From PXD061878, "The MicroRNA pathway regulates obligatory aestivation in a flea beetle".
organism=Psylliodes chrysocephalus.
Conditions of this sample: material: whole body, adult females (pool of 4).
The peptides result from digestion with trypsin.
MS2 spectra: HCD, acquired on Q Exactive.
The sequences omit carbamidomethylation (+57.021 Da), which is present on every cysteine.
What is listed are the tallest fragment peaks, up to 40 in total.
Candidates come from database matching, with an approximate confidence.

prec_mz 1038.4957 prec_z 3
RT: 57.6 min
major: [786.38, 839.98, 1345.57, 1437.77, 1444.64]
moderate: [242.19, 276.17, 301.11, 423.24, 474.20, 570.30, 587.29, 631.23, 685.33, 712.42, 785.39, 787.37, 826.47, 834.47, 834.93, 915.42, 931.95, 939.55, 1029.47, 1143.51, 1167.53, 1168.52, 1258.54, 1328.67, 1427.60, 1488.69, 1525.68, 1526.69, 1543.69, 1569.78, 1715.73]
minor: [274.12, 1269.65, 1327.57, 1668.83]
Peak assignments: y2 +TR = 276.17, y3 +F = 423.24, y4 +F = 570.30, y5 +D = 685.33, y6 +T = 786.38, y7 +E = 915.42, b2 +IK = 242.19, b6 = 712.42, b7 +N = 826.47, b8 +I = 939.55, b14 = 1569.78, b14 2+ = 785.39, b15 2+ +V = 834.93, y12-H2O = 1427.60, y13-H2O = 1526.69, int(QGD) = 301.11
ID: IKELEVNISNEQGDVVSDDNETDFFTR
Posterior probability: 90%
Formula: C132H205N35O52
Calculated monoisotopic mass: 3112.4473 Da
Cleavages seen: 12 of 26
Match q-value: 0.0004
Protein match: Uncharacterized protein (PSYICH_LOCUS4384, A0A9P0CR35)
Position in protein: 1973-1999